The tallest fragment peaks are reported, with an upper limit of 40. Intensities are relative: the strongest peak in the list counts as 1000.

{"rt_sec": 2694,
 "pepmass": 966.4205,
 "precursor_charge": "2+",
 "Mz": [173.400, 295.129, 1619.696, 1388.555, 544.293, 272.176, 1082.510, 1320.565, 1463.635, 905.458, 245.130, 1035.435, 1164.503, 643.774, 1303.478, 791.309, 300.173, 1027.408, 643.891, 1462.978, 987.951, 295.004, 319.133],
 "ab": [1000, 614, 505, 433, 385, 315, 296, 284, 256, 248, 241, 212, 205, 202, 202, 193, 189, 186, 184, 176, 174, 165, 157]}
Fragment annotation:
- 245.130: internal-PF
- 272.176: a2+
- 295.129: y2+
- 300.173: b2+
- 544.293: b4+
- 905.458: b7+
- 1388.555: y12+
- 1463.635: b12+
- 1619.696: b14-H2O+
Ranking:
  WIPFPTYQEGDESSFE (prob. 90%)
Modifications: none; Chemical formula: C90H118N18O30; Backbone bonds with an ion: 5 of 15; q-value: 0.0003; Protein match: Polyribonucleotide nucleotidyltransferase (pnp, A0A0D8FYI0); Residues: 163-178; Measured neutral mass: 1930.826 Da; Specificity: one end was not made by the enzyme

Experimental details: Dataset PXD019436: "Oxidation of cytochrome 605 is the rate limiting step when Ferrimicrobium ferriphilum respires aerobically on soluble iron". The sample analysed here came from Ferrimicrobium acidiphilum DSM 19497. Conditions of this sample: run type: fraction series; strain: DSM 19497; material: cells; fraction: basic reverse phase fraction 11. Proteins were proteolysed with trypsin. Which instrument and fragmentation? Orbitrap Fusion and HCD.